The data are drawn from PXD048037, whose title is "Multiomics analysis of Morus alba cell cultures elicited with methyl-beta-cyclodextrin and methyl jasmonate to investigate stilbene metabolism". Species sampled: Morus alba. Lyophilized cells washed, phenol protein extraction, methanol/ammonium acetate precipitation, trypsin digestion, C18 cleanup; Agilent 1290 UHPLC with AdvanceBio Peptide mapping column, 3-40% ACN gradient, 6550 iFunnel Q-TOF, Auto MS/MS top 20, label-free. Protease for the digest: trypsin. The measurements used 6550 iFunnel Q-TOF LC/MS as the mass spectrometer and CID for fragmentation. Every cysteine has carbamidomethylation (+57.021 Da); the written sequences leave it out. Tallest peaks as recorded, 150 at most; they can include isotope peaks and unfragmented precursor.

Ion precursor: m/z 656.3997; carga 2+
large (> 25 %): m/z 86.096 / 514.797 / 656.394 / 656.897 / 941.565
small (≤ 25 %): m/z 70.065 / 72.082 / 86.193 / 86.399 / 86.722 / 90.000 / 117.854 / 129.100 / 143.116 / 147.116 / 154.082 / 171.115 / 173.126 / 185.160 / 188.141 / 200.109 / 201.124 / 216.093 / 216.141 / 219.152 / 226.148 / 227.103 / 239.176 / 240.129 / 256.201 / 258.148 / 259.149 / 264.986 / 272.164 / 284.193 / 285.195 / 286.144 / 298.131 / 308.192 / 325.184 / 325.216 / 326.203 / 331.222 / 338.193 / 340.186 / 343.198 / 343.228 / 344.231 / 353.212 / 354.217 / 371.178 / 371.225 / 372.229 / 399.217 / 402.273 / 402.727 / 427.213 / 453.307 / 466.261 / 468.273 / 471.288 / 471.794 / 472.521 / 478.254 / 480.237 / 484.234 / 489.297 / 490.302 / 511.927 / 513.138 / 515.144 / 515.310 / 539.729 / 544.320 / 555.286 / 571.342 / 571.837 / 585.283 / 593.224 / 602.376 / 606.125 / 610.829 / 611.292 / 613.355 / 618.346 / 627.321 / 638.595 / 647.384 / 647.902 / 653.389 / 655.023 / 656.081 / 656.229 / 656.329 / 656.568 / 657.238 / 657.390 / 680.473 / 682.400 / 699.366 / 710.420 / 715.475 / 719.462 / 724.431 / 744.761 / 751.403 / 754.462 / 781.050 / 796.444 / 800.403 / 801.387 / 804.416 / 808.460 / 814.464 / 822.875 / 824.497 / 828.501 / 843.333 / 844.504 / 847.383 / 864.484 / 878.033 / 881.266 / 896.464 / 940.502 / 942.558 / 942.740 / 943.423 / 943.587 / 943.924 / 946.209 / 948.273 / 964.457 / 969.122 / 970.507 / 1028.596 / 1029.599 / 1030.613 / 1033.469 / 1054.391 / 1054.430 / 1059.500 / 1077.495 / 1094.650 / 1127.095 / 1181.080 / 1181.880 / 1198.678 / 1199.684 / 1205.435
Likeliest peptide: no confident match